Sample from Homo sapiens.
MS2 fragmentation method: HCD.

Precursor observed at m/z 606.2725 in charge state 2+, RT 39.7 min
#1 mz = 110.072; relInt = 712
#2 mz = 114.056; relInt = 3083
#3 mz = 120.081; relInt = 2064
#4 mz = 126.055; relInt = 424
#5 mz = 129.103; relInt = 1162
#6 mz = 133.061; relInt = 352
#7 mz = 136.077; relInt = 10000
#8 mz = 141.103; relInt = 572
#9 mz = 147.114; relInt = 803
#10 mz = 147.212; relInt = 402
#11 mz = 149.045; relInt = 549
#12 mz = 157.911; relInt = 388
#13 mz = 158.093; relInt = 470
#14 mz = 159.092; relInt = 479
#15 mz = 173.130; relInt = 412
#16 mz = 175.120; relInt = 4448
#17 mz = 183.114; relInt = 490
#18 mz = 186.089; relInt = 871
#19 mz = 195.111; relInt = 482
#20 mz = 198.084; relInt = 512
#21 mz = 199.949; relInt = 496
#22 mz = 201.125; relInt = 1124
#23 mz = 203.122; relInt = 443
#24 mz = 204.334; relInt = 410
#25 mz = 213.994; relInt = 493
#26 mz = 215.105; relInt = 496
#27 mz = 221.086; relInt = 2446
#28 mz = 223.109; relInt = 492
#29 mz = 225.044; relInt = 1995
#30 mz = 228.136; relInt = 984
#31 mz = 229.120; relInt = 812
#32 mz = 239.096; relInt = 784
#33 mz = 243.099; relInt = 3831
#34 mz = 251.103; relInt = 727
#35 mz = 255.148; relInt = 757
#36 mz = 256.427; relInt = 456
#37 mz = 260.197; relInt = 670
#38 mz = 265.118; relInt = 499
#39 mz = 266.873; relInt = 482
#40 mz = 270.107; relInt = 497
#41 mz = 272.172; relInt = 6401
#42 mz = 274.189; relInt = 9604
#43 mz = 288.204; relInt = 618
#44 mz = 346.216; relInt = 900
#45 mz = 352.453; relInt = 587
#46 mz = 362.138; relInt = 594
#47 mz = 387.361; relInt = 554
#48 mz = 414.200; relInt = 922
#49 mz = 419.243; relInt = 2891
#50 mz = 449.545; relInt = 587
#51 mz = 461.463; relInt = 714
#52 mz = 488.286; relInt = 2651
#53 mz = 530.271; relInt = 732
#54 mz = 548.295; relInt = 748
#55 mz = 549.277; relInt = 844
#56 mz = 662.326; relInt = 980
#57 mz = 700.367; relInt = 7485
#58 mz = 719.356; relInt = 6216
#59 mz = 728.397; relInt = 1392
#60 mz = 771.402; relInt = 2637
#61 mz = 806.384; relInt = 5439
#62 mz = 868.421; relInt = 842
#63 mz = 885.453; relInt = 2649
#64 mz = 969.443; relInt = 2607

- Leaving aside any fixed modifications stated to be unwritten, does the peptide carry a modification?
  Yes, report acetylation on the N-terminus.

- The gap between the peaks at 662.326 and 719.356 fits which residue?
  The residue matching the gap of 57.030 is glycine (G), residue mass 57.021.

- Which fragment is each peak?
  175.120 [y1 +R]; 272.172 [y2 +P]; 419.243 [y3 +F]; 662.326 [y5 +NE]; 719.356 [y6 +G]; 806.384 [y7 +S]; 969.443 [y8 +Y]; 114.056 [b1 +(ac)-A]; 243.099 [b2 +E]; 158.093 [y1-NH3]; 255.148 [y2-NH3]; 530.271 [y4-H2O]; 215.105 [a2]; 223.109 [YS-CO internal]; 251.103 [YS internal]; 120.081 [immonium F]; 136.077 [immonium Y]

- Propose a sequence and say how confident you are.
  * (ac)-AEYSGNEFPR | 99%

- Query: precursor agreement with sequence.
  Error +4.1 ppm vs. calculated m/z 606.2700.

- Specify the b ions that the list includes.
  b1 and b2.